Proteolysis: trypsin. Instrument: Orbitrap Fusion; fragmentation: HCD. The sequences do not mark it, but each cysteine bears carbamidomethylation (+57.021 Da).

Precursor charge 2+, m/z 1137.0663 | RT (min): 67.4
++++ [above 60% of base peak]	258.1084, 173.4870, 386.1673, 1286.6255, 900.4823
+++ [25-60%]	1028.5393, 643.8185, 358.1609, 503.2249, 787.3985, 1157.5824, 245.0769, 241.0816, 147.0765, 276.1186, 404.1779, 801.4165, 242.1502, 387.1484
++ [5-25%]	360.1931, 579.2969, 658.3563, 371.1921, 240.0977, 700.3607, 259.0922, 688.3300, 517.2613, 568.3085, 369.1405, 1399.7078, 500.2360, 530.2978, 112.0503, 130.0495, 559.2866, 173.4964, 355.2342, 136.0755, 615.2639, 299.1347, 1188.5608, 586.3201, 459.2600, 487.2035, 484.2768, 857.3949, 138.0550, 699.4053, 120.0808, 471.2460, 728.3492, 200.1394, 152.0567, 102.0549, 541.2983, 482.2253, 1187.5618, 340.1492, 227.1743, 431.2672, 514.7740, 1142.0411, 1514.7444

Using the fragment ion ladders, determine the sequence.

For precursor m/z 1137.0663 and charge 2+: neutral mass 2272.118 Da.

y-ion series, C-terminus onward, starting at 19.018 (water plus a proton):
y1 147.0765: +128.0587 = Q
y2 276.1186: +129.0421 = E
y3 404.1779: +128.0593 = Q
y4 517.2613: +113.0834 = L/I
Going from the last y ion to the whole peptide (MH+): 1755.86 = an unassigned stretch

Series: b; read from: N-terminus; start: a proton (1.007):
b? 360.1931: +359.1858 = an unassigned stretch
b? 459.2600: +99.0669 = V
b? 530.2978: +71.0378 = A
b? 658.3563: +128.0585 = Q
b? 787.3985: +129.0422 = E
b? 900.4823: +113.0838 = L/I
b? 1028.5393: +128.0570 = Q
b? 1157.5824: +129.0431 = E
b? 1286.6255: +129.0431 = E
b? 1399.7078: +113.0823 = L/I
b? 1514.7444: +115.0366 = D

Given the precursor mass, the b ion at 1514.7444 and the y ion at 517.2613 break bonds that are 242.13 apart: a gap that may be E + L/I, or K + N (this step gives no order)

These steps get as far as [359.1858 Da]VAQELQEELD[242.13 Da]LQEQ, leaving the gaps open. Leu and Ile weigh the same, so both are written L.

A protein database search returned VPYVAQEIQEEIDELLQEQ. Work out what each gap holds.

- VPY: calculated 359.185, observed 359.1858
- EL: calculated 242.127, observed 242.13
The peptide's calculated mass is 2272.111 Da.

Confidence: 98%
Annotation: 147.0765: y1, 276.1186: y2, 404.1779: y3, 517.2613: y4, 360.1931: b3, 459.2600: b4, 530.2978: b5, 658.3563: b6, 787.3985: b7, 900.4823: b8, 1028.5393: b9, 1157.5824: b10, 1286.6255: b11, 1399.7078: b12, 1514.7444: b13, 130.0495: y1-NH3, 258.1084: y2-H2O, 259.0922: y2-NH3, 386.1673: y3-H2O, 387.1484: y3-NH3, 500.2360: y4-NH3, 857.3949: y7-NH3, 431.2672: a4, 227.1743: LL internal, 242.1502: IQ internal, 245.0769: DE internal, 340.1492: EID-H2O internal, 355.2342: LLQ internal, 358.1609: EID internal, 371.1921: QEI internal, 471.2460: IDEL internal, 484.2768: ELLQ internal, 487.2035: EEID internal, 559.2866: PYVAQ internal, 688.3300: PYVAQE internal, 102.0549: E immonium, 136.0755: Y immonium